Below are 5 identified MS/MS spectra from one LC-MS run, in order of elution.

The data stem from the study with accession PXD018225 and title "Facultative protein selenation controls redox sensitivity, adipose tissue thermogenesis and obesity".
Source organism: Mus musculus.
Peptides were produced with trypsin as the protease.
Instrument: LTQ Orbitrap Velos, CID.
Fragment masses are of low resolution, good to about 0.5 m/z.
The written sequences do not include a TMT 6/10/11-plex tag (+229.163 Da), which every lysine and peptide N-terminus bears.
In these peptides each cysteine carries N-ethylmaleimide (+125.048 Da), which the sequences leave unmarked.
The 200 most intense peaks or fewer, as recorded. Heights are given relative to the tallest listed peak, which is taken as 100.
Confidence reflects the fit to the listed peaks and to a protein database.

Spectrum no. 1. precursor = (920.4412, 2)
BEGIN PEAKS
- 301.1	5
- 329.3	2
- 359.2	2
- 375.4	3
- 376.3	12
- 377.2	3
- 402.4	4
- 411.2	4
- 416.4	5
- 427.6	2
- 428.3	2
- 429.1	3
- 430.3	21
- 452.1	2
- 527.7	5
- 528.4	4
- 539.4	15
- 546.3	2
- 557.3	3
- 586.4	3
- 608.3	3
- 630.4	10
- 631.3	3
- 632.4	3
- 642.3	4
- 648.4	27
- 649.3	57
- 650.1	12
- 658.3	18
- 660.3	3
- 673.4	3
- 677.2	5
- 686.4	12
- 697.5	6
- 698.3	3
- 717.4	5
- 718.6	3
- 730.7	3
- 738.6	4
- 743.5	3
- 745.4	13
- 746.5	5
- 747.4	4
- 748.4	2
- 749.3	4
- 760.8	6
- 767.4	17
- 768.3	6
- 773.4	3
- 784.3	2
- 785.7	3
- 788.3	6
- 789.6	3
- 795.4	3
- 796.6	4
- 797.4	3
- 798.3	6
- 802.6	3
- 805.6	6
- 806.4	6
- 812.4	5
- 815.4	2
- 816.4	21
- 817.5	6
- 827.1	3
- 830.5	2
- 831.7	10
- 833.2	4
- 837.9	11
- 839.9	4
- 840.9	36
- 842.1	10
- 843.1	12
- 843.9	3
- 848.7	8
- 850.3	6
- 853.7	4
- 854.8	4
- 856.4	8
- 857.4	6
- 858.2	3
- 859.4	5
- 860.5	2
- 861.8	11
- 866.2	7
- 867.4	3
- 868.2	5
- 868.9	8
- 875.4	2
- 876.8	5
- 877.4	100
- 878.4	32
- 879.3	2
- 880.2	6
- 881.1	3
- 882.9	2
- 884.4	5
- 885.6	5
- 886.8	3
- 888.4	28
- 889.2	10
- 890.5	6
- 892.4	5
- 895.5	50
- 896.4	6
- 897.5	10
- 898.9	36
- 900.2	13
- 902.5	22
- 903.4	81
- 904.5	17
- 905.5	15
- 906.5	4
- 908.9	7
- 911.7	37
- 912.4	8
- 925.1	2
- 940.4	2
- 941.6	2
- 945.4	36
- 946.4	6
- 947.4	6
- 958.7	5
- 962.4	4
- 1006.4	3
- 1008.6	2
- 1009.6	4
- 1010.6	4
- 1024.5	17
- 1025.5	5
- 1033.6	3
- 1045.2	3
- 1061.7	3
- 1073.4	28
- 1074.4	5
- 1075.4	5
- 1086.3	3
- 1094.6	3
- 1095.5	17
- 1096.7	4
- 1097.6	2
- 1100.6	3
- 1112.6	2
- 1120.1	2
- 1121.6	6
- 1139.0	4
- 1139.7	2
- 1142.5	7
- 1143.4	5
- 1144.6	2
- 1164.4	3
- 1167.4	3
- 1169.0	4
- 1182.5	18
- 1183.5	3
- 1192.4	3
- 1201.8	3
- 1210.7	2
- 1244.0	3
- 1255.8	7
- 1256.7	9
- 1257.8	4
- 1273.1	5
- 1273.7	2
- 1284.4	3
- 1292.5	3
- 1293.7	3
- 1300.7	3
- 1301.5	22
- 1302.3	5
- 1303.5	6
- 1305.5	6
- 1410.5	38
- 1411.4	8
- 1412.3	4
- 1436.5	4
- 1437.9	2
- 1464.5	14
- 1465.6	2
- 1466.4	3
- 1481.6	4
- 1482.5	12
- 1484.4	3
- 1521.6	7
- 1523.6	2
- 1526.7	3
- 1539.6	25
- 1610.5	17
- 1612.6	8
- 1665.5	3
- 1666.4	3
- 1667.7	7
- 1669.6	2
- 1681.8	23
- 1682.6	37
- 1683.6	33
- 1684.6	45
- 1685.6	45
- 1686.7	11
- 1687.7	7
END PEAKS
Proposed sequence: AECSAEQCYK
Confidence: high
Next best: none in contention
Annotation: 301.1: b1; 376.3: y1; 377.2: y1 13C; 430.3: b2; 539.4: y2; 630.4: a3; 658.3: b3; 745.4: b4; 746.5: b4 13C; 767.4: y3; 768.3: y3 13C; 798.3: b5-H2O; 816.4: b5; 817.5: b5 13C; 877.4: y4-H2O; 878.4: y4-H2O 13C; 895.5: y4; 896.4: y4 13C; 911.7: p-H2O^2; 945.4: b6; 946.4: b6 13C; 1024.5: y5; 1025.5: y5 13C; 1073.4: b7; 1074.4: b7 13C; 1095.5: y6; 1096.7: y6 13C; 1182.5: y7; 1183.5: y7 13C; 1301.5: b8; 1302.3: b8 13C; 1410.5: y8; 1411.4: y8 13C; 1464.5: b9; 1465.6: b9 13C; 1521.6: y9-H2O; 1539.6: y9

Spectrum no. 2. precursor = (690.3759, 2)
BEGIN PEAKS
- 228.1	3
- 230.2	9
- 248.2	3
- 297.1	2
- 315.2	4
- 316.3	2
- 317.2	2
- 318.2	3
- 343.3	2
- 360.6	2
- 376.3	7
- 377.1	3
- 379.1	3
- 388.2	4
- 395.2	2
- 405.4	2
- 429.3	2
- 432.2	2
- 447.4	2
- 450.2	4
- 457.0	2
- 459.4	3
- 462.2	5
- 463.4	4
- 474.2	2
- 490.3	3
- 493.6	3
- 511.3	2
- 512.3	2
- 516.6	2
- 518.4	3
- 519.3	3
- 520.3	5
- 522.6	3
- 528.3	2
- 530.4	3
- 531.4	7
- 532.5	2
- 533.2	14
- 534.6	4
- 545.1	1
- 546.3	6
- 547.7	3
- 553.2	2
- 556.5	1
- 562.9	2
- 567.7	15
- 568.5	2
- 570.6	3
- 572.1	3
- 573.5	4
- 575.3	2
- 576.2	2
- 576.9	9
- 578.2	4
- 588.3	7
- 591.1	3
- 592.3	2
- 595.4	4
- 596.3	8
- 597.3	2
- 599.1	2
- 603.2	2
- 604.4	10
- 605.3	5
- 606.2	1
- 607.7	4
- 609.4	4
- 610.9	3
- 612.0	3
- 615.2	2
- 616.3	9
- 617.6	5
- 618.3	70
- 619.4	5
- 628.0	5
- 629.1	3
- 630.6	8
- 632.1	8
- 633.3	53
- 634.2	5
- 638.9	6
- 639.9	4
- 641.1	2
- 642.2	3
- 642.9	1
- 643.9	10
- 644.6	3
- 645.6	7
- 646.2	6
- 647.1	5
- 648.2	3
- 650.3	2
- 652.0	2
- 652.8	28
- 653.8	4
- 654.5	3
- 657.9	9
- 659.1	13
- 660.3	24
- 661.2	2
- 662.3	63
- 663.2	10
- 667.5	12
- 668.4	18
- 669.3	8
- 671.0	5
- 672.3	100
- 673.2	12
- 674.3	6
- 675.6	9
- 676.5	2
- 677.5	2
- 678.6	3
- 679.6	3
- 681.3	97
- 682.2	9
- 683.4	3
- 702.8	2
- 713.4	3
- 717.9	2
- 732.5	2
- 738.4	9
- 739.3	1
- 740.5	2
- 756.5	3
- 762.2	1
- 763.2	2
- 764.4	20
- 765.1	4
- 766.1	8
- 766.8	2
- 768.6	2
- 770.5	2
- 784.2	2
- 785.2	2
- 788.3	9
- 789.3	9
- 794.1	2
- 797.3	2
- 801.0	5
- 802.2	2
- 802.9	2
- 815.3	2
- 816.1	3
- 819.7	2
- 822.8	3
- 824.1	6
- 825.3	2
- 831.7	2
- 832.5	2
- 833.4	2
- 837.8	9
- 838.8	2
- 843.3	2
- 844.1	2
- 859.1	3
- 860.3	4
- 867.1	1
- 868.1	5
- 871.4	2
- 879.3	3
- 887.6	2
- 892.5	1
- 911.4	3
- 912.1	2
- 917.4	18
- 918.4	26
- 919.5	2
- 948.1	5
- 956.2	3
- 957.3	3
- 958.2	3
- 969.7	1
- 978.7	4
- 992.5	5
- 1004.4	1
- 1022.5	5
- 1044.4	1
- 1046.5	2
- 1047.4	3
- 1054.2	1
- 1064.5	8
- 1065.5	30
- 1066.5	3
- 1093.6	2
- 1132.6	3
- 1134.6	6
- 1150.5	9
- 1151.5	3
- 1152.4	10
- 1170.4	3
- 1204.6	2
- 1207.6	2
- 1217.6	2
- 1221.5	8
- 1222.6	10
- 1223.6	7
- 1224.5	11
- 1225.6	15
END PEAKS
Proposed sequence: GTCPFGSK
Confidence: fairly high
Next best: none in contention
Annotation: 376.3: y1; 388.2: b2; 520.3: y3; 588.3: a3; 616.3: b3; 667.5: y4; 681.3: p-H2O^2; 713.4: b4; 764.4: y5; 860.3: b5; 917.4: b6; 992.5: y6; 1093.6: y7

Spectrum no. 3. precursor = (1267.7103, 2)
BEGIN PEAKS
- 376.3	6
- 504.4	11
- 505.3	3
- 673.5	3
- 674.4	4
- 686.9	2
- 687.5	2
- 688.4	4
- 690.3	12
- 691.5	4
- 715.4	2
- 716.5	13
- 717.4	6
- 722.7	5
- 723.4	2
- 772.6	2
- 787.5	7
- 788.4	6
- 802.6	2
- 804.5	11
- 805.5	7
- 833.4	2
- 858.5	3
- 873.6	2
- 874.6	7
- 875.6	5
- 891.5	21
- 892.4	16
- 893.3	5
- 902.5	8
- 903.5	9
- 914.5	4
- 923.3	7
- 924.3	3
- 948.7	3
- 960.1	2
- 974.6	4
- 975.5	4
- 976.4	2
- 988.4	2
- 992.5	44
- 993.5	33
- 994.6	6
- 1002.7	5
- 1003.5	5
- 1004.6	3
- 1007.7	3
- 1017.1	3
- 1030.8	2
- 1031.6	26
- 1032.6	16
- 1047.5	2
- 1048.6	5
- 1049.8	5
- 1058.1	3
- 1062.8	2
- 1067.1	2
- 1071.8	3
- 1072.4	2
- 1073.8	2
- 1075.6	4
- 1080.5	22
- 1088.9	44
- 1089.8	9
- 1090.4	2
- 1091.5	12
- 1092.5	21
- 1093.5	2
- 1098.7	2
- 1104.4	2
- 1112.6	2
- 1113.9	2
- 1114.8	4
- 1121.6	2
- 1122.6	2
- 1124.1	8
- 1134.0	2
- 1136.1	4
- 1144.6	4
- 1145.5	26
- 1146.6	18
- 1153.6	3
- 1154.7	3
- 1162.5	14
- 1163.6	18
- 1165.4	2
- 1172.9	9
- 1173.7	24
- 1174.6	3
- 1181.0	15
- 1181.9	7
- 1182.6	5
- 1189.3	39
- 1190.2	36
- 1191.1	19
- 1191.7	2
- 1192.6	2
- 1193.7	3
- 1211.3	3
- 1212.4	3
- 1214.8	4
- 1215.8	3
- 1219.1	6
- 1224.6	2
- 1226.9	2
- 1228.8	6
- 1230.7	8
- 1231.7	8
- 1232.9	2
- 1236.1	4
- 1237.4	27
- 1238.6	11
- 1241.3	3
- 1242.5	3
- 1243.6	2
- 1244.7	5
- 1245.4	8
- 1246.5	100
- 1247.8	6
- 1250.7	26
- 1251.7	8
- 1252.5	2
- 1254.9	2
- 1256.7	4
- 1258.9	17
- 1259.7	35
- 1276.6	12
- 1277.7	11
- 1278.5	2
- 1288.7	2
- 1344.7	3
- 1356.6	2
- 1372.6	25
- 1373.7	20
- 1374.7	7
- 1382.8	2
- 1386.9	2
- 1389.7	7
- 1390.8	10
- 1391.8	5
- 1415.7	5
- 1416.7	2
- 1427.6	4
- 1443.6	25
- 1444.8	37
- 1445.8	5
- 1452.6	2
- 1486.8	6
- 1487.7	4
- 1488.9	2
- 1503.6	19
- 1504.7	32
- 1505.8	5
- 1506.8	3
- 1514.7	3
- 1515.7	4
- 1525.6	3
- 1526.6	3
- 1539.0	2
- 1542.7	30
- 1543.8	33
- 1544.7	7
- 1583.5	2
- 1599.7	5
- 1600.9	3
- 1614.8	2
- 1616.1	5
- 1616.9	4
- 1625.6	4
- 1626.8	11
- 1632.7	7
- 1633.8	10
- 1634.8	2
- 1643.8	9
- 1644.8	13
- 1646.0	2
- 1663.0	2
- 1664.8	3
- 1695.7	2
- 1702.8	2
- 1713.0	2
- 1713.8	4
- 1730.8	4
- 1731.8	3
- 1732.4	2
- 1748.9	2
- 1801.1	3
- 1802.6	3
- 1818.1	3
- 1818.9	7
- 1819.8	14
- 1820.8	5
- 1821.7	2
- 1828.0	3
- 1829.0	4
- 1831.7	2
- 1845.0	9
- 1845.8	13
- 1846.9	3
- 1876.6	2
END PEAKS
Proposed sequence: EKWENLNAVTSNWQK
Confidence: high
Next best: none in contention
Annotation: 504.4: y2; 505.3: y2 13C; 688.4: a2; 690.3: y3; 691.5: y3 13C; 716.5: b2; 717.4: b2 13C; 804.5: y4; 891.5: y5; 902.5: b3; 992.5: y6; 993.5: y6 13C; 1003.5: a4; 1031.6: b4; 1032.6: b4 13C; 1088.9: y14^2; 1091.5: y7; 1144.6: y8-H2O; 1145.5: b5; 1146.6: b5 13C; 1162.5: y8; 1230.7: a6; 1276.6: y9; 1277.7: y9 13C; 1372.6: b7; 1373.7: b7 13C; 1389.7: y10; 1443.6: b8; 1503.6: y11; 1542.7: b9; 1543.8: b9 13C; 1626.8: b10-NH3; 1632.7: y12; 1643.8: b10; 1713.8: b11-NH3; 1730.8: b11; 1731.8: b11 13C; 1818.9: y13; 1845.0: b12

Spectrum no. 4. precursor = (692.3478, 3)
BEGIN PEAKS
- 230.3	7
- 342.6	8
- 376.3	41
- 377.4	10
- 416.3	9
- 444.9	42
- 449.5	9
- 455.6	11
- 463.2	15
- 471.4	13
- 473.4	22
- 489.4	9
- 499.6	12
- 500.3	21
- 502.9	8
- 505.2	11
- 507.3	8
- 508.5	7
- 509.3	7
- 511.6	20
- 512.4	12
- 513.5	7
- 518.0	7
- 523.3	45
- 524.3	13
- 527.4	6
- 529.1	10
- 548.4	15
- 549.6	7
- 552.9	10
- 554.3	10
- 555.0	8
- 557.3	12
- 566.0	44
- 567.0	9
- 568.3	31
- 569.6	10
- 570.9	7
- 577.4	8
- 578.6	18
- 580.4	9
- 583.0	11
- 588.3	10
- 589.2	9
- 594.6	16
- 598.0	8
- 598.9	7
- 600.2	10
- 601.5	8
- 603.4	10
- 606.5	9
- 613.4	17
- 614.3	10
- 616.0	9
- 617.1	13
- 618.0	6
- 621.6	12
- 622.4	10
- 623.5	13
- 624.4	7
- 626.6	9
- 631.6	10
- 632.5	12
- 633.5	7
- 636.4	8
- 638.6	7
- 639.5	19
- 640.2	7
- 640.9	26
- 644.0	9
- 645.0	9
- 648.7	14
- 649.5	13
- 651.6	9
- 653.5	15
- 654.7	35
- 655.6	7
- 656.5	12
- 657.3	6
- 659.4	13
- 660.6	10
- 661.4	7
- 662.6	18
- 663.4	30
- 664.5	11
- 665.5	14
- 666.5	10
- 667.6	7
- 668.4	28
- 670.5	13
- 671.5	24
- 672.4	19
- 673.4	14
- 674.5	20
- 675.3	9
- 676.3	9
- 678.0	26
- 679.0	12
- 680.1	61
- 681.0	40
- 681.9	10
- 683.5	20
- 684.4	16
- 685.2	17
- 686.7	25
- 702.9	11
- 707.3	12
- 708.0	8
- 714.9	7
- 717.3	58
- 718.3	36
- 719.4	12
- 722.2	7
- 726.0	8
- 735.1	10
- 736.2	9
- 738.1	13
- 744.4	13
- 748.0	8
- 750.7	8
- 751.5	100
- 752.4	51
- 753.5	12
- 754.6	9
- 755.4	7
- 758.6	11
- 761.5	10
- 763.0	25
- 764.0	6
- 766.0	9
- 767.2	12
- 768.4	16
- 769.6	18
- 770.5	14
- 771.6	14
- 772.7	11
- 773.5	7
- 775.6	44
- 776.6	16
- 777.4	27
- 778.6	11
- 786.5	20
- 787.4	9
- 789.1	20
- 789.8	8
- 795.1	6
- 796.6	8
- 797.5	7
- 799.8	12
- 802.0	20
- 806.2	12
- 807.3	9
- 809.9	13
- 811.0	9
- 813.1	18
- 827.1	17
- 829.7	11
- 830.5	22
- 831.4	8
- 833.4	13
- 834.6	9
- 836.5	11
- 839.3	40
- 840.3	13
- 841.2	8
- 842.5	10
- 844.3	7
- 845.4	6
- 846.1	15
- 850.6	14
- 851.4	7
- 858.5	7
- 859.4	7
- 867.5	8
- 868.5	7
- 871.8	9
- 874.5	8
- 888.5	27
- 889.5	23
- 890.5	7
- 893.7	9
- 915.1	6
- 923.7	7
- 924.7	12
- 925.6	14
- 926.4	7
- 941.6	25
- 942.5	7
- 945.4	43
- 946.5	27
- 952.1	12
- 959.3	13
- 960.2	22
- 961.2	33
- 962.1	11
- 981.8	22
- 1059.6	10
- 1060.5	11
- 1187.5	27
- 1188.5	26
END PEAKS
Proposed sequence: WWDLDNQHCFK
Confidence: high
Next best: none in contention
Annotation: 376.3: y1; 377.4: y1 13C; 416.3: b1; 444.9: y4^2; 473.4: b5^2; 523.3: y2; 524.3: y2 13C; 566.0: y6^2; 623.5: y7^2; 680.1: y8^2; 717.3: b3; 751.5: y3; 752.4: y3 13C; 830.5: y10^2 or b4; 850.6: b10^2; 888.5: y4; 945.4: b5; 946.5: b5 13C; 1059.6: b6; 1187.5: b7

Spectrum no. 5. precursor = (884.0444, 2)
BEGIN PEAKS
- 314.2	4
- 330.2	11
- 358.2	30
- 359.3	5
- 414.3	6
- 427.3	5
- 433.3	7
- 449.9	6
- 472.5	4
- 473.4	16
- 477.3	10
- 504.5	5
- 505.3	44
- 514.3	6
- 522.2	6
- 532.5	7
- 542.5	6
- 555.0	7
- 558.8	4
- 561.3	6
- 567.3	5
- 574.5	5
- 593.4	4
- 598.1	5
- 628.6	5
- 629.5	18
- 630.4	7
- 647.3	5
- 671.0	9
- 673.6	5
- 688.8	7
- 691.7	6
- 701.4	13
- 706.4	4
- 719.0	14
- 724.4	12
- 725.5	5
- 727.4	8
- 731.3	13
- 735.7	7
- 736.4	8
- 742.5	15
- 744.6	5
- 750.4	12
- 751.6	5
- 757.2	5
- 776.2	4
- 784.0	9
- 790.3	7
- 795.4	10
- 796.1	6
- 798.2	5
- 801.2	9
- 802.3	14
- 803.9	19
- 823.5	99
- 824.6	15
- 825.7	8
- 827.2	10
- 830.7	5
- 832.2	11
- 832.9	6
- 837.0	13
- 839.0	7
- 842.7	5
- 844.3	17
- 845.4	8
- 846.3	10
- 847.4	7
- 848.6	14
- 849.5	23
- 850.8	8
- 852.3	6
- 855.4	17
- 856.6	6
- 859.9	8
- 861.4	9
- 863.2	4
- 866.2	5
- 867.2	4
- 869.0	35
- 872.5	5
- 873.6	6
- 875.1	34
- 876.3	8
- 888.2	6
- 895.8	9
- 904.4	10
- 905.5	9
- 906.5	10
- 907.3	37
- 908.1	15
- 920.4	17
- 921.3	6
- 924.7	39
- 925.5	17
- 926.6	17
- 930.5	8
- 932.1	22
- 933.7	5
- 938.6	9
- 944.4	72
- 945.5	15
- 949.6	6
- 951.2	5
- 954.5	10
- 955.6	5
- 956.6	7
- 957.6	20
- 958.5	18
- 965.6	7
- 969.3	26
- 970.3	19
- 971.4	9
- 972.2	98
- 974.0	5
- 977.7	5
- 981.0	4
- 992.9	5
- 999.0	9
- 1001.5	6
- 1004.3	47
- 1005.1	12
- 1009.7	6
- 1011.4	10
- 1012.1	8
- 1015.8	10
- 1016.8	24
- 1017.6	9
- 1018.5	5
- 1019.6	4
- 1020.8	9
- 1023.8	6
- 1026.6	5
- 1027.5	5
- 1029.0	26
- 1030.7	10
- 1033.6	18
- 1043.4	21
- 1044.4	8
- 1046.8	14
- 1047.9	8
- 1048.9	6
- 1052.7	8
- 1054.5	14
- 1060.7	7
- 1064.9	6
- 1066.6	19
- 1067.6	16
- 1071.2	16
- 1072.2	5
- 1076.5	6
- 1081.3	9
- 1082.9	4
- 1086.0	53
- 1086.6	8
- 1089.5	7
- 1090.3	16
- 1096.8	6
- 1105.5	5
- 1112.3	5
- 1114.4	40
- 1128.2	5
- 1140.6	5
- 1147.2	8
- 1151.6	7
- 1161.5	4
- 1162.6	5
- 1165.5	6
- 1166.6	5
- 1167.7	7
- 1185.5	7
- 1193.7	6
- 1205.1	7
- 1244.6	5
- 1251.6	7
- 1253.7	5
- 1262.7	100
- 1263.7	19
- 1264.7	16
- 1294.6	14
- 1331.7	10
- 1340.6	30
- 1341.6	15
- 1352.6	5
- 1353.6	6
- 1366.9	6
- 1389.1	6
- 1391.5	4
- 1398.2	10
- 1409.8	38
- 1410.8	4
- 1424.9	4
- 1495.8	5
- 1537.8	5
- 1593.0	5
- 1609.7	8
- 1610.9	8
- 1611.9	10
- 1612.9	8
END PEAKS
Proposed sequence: QFPVGADVPLLILR
Confidence: fairly high
Next best: none in contention
Annotation: 330.2: a1; 358.2: b1; 359.3: b1 13C; 477.3: a2; 505.3: b2; 514.3: y4; 701.4: b4; 724.4: y6; 725.5: y6 13C; 823.5: y7; 824.6: y7 13C; 875.1: p-H2O^2; 938.6: y8; 944.4: b7; 945.5: b7 13C; 1026.6: b8-NH3; 1066.6: y10; 1067.6: y10 13C; 1140.6: b9; 1253.7: b10; 1262.7: y12; 1263.7: y12 13C; 1409.8: y13; 1410.8: y13 13C; 1593.0: b13